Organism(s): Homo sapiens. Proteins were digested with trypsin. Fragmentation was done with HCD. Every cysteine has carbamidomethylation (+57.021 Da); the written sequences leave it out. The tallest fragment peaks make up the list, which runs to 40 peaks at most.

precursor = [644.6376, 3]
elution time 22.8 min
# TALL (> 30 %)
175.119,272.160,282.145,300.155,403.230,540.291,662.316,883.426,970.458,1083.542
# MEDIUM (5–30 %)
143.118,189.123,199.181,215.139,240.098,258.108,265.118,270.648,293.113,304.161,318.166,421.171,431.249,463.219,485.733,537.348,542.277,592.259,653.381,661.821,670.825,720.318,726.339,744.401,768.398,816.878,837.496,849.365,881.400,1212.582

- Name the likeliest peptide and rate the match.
  (ac)-KEYEQELSDDLHVER, probability 0.99

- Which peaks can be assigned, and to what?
  a1 at 143.12, y1 at 175.12, internal EQ-H2O at 240.10, internal EQ at 258.11, internal EY-CO at 265.12, y4^2+ at 270.65, a2 at 272.16, b2-H2O at 282.15, internal EY at 293.11, b2 at 300.16, y2 at 304.16, y3 at 403.23, internal YEQ at 421.17, b3 at 463.22, y8^2+ at 485.73, y4 at 540.29, y9^2+ at 542.28, b4 at 592.26, y11-H2O^2+ at 661.82, y11-NH3^2+ at 662.32, y11^2+ at 670.83, b5 at 720.32, y12-H2O^2+ at 726.34, y6 at 768.40, y13^2+ at 816.88, b6 at 849.37, y14^2+ at 881.40, y7 at 883.43, y8 at 970.46, y9 at 1083.54, y10 at 1212.58

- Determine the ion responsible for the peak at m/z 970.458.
  Ion y8 is the peak at m/z 970.458: the last 8 residues (SDDLHVER), charge 1+.

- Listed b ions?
  b2, b3, b4, b5 and b6.